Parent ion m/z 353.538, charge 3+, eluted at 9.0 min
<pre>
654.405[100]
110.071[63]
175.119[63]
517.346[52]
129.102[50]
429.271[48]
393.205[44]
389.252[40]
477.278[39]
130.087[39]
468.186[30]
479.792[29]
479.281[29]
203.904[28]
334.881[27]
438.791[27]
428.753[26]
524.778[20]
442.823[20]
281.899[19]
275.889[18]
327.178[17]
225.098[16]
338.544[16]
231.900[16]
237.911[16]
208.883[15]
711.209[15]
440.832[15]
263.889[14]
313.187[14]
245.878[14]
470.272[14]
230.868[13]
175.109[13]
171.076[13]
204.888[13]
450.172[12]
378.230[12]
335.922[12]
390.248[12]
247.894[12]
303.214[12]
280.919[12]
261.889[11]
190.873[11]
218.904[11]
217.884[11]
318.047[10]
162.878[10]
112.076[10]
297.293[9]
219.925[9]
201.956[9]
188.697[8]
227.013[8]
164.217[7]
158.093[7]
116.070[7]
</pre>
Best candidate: TTTTHKTLR
Match confidence: confident
Formula: C44H79N15O15 | Calculated mass: 1057.5880 Da | Explained intensity: 33%
Explained peaks: immonium H (110.071), y_1-17 (158.093), a_2 (175.109), y_1 (175.119), y_6^2 (378.230), y_3 (389.252), y_7^2 (428.753), y_8-18^2 (470.272), y_8^2 (479.281), y_4 (517.346), y_5 (654.405)

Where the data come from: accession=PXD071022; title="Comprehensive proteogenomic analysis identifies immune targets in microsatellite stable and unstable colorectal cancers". The sample was prepared from Homo sapiens. Recorded for this sample: material: primary tumor tissue (colon); clinical group: colorectal adenocarcinoma; extract: HLA class I peptides (W6/32 immunoprecipitation). Enzyme field: none; sample not digested. Mass spectrometer: Orbitrap Ascend.